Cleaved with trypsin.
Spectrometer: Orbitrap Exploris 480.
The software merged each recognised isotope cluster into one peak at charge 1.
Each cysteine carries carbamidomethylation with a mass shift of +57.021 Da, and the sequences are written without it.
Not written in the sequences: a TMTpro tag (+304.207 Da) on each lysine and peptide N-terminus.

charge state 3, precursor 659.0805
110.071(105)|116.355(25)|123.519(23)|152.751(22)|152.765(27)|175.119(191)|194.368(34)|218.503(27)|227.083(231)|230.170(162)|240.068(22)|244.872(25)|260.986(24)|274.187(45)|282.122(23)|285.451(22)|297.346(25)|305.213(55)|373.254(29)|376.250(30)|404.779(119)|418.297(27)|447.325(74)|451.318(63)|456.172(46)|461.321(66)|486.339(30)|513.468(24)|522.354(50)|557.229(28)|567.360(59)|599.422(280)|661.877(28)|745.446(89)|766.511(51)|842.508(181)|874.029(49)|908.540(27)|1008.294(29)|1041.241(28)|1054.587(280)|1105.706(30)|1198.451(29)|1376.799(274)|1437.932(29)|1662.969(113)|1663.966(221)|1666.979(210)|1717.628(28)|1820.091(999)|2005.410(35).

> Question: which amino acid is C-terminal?
Residue: arginine (R).

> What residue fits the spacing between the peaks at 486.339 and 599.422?
Here the gap is 113.083, a match for leucine or isoleucine (L/I) with its residue mass of 113.084.

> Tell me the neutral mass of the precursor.
Result 1974.220 Da; calc: (m/z − 1.00728) × 3.

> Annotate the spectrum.
175.119 (y1 +R); 274.187 (y2 +V); 373.254 (y3 +V); 486.339 (y4 +L); 599.422 (y5 +I); 842.508 (y7 +QD); 1054.587 (y9 +PD); 376.250 (b1 +A); 404.779 (b2^2 +K); 461.321 (b3^2 +L); 567.360 (b5^2 +PD); 1376.799 (b7 +QD); 745.446 (b8^2 +I); 456.172 (PDQD internal); 305.213 (tag ion)

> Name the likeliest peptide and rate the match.
  AKLPDQDILVVR (very strong, 99%)